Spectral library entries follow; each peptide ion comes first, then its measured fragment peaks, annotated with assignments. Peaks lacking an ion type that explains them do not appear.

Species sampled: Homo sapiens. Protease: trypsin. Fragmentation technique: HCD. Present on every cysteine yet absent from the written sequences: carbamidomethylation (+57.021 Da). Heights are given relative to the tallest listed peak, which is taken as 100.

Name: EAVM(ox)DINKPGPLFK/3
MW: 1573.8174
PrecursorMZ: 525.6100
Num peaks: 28
102.055 11 a1
120.081 30 imm F
129.102 67 y1-H2O
130.086 18 y1-NH3
147.113 29 y1
155.081 29 PG internal
173.092 22 a2
183.076 12 b2-H2O
201.087 15 b2
243.145 11 NK internal
263.069 22 M(ox)D internal
282.144 19 b3-H2O
294.181 20 y2
329.699 9 y6++
362.138 13 VM(ox)D internal
376.153 12 M(ox)DI internal
429.180 9 b4-H2O
504.317 10 y4
512.286 11 PGPLF internal
544.207 11 b5-H2O
561.339 15 y5
564.824 16 y10++
606.342 13 y11-CH4SO++
638.342 26 y11++
658.391 100 y6
687.876 9 y12++
786.486 11 y7
900.533 16 y8
Confidence: 99%